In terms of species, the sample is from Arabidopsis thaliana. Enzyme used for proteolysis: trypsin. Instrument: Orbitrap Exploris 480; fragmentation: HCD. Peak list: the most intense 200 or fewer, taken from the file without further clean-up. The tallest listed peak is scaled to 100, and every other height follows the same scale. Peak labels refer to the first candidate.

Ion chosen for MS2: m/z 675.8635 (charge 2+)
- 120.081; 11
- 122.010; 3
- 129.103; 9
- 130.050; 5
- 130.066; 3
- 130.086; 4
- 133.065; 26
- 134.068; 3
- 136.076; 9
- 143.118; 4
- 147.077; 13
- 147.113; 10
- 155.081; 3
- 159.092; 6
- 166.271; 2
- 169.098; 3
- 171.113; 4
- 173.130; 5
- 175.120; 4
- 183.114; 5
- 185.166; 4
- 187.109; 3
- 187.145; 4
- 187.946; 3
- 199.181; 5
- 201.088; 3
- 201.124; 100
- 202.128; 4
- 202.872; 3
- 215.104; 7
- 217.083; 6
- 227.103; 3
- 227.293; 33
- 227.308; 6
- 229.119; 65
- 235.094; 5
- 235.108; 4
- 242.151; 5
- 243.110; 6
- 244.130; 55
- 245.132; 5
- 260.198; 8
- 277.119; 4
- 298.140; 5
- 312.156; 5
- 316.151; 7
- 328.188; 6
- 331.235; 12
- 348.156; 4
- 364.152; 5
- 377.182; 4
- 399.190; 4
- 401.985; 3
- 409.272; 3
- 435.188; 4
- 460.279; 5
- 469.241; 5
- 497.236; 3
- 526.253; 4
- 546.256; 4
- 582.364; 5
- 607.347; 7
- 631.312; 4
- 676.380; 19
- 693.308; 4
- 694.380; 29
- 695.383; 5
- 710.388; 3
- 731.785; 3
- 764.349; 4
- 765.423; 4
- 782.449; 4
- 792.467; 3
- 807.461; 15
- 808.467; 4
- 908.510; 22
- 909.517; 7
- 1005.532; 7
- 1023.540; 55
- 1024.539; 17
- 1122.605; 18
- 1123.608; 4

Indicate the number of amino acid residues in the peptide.
Peptide length = 12 residues.

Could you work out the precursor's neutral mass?
1349.712 Da; that is (m/z − 1.00728) times 2.

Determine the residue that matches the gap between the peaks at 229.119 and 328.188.
The gap comes to 99.069. The residue that fits is valine (V), residue mass 99.068.

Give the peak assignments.
  120.081 F immonium
  129.103 y1-H2O
  130.086 y1-NH3
  147.113 y1
  187.109 int VD-CO
  201.088 int EA
  201.124 a2
  202.128 a2 M+1
  215.104 int VD
  217.083 int DT
  229.119 b2
  235.108 int SF
  260.198 y2
  277.119 int FE
  298.140 int VDT-H2O
  316.151 int VDT
  328.188 b3
  331.235 y3
  348.156 int FEA
  364.152 int SFE
  435.188 int SFEA
  460.279 y4
  526.253 b5-H2O
  607.347 y5
  694.380 y6
  695.383 y6 M+1
  807.461 y7
  808.467 y7 M+1
  908.510 y8
  909.517 y8 M+1
  1005.532 y9-H2O
  1023.540 y9
  1024.539 y9 M+1
  1122.605 y10
  1123.608 y10 M+1

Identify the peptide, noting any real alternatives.
DLVDTLSFEALK (confident)